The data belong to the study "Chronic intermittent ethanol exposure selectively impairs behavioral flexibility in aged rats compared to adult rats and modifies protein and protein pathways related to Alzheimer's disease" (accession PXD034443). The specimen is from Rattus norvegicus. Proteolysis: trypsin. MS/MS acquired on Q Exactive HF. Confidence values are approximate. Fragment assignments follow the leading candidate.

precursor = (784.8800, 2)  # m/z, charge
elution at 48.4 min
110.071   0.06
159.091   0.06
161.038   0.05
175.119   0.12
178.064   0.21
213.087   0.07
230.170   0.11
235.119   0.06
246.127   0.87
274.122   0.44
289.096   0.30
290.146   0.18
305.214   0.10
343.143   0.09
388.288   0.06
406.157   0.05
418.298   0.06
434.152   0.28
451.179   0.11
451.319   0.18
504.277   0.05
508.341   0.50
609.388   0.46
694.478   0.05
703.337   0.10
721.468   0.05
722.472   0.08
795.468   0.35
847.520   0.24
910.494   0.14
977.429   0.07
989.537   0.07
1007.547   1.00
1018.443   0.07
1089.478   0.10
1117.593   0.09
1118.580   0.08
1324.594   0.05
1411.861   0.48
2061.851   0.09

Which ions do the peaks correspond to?
451.319 [y1]; 508.341 [y2]; 609.388 [y3]; 795.468 [y4]; 910.494 [y5]; 1007.547 [y6]; 504.277 [y6²⁺]; 274.122 [b2]; 434.152 [b3]; 989.537 [y6-H2O]; 1117.593 [y7-H2O]; 1118.580 [y7-NH3]; 246.127 [a2]; 406.157 [a3]; 213.087 [int PD]; 289.096 [int C[Carbamidomethyl]Q]; 159.091 [W immonium]; 305.214 [tag ion]

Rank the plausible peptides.
C[Carbamidomethyl]IC[Carbamidomethyl]QPDWTGK[TMTpro], secure

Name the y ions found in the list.
y1, y2, y3, y4, y5 and y6.

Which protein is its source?
ADAM metallopeptidase domain 11 (Adam11, D4A6U1), residues 663 to 672.

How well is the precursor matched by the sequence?
A theoretical m/z of 784.8797 puts the error at +0.4 ppm.

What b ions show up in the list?
b2 and b3.